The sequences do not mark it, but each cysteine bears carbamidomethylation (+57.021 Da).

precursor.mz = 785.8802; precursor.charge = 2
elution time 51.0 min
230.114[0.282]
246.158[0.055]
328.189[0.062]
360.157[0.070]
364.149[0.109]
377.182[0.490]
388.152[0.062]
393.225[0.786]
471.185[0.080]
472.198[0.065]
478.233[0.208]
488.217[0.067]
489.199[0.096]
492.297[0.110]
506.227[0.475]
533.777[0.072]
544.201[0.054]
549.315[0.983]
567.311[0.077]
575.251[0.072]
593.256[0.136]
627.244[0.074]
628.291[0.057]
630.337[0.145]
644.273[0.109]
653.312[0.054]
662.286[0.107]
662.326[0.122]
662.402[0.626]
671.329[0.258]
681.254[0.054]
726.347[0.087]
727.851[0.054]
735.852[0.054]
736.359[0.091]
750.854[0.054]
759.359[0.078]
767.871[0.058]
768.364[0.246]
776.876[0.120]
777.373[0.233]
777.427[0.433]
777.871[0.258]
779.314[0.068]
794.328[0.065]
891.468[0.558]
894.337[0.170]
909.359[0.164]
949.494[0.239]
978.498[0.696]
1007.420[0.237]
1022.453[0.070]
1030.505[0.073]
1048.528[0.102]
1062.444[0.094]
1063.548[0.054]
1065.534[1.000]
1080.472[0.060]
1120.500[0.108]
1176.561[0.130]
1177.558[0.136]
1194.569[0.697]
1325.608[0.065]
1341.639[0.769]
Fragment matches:
- 246.16: y2 +AR
- 393.23: y3 +F
- 492.30: y4 +V
- 549.32: y5 +G
- 662.40: y6 +I
- 777.43: y7 +D
- 891.47: y8 +N
- 978.50: y9 +S
- 1065.53: y10 +S
- 1194.57: y11 +E
- 1341.64: y12 +F
- 671.33: y12 2+
- 230.11: b2 +TQ
- 377.18: b3 +F
- 506.23: b4 +E
- 593.26: b5 +S
- 794.33: b7 +SN
- 909.36: b8 +D
- 1022.45: b9 +I
- 1325.61: b12 +GVF
- 1176.56: y11-H2O
- 1177.56: y11-NH3
- 662.33: y12-H2O 2+
- 726.35: y13-H2O 2+
- 360.16: b3-NH3
- 488.22: b4-H2O
- 489.20: b4-NH3
- 575.25: b5-H2O
- 662.29: b6-H2O
- 1062.44: b10-NH3
- 478.23: a4
- 776.88: precursor-H2O 2+
- 777.37: precursor-NH3 2+
- 364.15: int(FES)
- 777.87: precursor-NH3 2+ 13C
Interpretation: TQFESSNDIGVFAR [near certain, 99%]
PTMs: none
Matched intensity: 80%
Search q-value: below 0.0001
Precursor neutral mass: 1569.746 Da

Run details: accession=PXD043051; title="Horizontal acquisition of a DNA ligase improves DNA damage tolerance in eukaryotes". Organism of origin: Adineta vaga. Conditions of this sample: material: whole animal soluble protein extract. The peptides come from proteins digested with trypsin. MS instrument: timsTOF Pro.